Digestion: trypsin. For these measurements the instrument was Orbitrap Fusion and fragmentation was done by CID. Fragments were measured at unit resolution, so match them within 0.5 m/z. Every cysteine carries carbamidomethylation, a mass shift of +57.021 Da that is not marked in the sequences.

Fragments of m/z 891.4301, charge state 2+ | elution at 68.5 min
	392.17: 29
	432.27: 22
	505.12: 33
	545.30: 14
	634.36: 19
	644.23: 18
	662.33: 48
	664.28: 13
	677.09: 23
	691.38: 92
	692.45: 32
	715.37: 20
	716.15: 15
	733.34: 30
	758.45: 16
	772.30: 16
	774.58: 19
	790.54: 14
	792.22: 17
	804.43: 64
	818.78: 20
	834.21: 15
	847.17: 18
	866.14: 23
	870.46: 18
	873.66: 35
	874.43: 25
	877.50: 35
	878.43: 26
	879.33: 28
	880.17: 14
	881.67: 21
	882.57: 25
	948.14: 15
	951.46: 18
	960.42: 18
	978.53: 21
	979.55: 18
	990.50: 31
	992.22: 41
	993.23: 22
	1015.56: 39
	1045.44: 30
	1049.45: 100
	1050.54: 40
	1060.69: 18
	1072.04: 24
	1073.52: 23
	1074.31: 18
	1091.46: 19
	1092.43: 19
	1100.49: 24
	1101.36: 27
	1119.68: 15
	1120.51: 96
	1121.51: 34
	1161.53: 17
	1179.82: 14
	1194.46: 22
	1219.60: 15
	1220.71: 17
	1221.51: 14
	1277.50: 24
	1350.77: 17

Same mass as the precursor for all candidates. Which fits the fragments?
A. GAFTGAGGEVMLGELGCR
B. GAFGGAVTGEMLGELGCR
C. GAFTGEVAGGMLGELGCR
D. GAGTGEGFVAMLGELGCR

C
Matches among the b and y ions: 10 for A, 10 for B, 16 for C and 10 for D.

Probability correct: 99%
Annotation: 1049.45 is y10, 1120.51 is y11, 691.38 is y6, 804.43 is y7, 662.33 is b7, 1050.54 is y10+i, 1121.51 is y11+i, 505.12 is y4, 692.45 is y6+i, 733.34 is b8, 392.17 is y3, 882.57 is precursor-18^2, 1277.50 is b14, 1073.52 is b12-18, 978.53 is b11, 715.37 is b8-18, 1091.46 is b12, 634.36 is y5, 644.23 is b7-18, 960.42 is b11-18, 772.30 is b9-18, 1219.60 is y12, 545.30 is b6-18